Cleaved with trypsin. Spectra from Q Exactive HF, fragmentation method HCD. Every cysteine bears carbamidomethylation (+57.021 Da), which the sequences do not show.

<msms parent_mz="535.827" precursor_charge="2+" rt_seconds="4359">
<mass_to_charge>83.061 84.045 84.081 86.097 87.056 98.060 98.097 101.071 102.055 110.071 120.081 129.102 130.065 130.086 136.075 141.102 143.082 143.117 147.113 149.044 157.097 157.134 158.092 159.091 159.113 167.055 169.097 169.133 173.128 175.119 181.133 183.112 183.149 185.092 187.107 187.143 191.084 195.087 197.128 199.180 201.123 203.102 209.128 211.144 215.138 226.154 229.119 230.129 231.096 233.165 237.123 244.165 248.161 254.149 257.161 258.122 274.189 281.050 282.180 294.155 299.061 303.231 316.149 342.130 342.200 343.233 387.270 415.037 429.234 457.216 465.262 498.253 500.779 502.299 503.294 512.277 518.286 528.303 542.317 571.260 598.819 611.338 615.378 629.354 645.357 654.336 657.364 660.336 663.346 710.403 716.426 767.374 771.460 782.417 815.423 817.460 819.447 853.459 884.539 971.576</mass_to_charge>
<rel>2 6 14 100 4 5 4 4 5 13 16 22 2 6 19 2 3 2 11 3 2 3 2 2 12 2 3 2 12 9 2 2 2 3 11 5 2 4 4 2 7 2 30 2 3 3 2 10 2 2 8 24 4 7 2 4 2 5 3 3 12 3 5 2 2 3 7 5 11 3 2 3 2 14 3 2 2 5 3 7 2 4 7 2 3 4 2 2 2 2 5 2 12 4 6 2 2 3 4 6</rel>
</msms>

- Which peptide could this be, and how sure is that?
  VSISDLLVPK 0.99

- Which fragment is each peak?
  {"84.081": "Imm-K-17", "86.097": "Imm-L/I", "129.102": "y1-18", "130.086": "y1-17", "147.113": "y1", "159.113": "a2", "169.097": "b2-18", "187.107": "b2", "226.154": "y2-18", "244.165": "y2", "282.180": "b3-18", "316.149": "ISD internal", "342.200": "DLL internal", "343.233": "y3", "429.234": "ISDL internal", "710.403": "b7-18", "771.460": "y7", "884.539": "y8", "971.576": "y9"}

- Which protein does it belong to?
  Rab GDP dissociation inhibitor beta (GDI2, P50395), residues 381 to 390.